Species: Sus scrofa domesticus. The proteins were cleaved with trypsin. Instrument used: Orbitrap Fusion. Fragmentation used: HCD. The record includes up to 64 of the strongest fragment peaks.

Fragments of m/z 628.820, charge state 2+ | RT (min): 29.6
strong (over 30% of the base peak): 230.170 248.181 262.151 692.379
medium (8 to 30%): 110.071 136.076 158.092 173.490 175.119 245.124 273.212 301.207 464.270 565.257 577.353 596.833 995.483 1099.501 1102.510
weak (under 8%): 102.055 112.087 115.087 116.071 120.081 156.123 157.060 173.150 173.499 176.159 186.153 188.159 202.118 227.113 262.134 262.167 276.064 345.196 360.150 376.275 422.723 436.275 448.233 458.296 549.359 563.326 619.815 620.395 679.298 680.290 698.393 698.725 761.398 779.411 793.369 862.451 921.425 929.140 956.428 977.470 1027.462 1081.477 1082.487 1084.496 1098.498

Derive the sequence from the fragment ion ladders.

With m/z 628.820 and charge 2+, the precursor has a neutral mass of 1255.625 Da.

y series, reading in from the C-terminus, initial value water plus a proton (19.018):
y1 175.119: +156.101 = R
y2 262.151: +87.032 = S
y? 565.257: +303.106 = a gap (residues unknown)
y? 680.290: +115.033 = D
y? 793.369: +113.079 = L/I
y? 956.428: +163.059 = Y
From the end of the y ladder to the whole peptide (MH+): 300.20 = A with the terminal +229.16

b fragments, read from the N-terminus, starting with one proton (1.007):
b1 301.207: +300.200 = A with the terminal +229.16
b2 464.270: +163.063 = Y
b3 577.353: +113.083 = L/I
b4 692.379: +115.026 = D
b5 779.411: +87.032 = S
b7 995.483: +216.072 = a gap (could be D + T, or E + S, in either order)
Remaining mass between the last b ion and MH+ - H2O: 243.14 = a gap (could be R + S, in either order)

Partial sequence: [+229.1629]-AYLDS[gap 216.072]SR. I and L are not distinguished.

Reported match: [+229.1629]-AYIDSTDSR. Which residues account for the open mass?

216.072 Da is TD, whose residues add up to 216.075.
Total: 1255.625 Da calculated, 1255.625 Da from the precursor.

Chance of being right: 0.99
Peak annotations: 112.087 immonium R-NH3 | 136.076 immonium Y | 158.092 y(1)-NH3 | 175.119 y(1) | 230.170 cleaved tag | 245.124 y(2)-NH3 | 262.151 y(2) | 273.212 a(1) | 301.207 b(1) | 360.150 y(3)-NH3 | 436.275 a(2) | 464.270 b(2) | 549.359 a(3) | 565.257 y(5) | 577.353 b(3) | 619.815 precursor-H2O^2 | 680.290 y(6) | 692.379 b(4) | 761.398 b(5)-H2O | 779.411 b(5) | 793.369 y(7) | 862.451 b(6)-H2O | 956.428 y(8) | 977.470 b(7)-H2O | 995.483 b(7)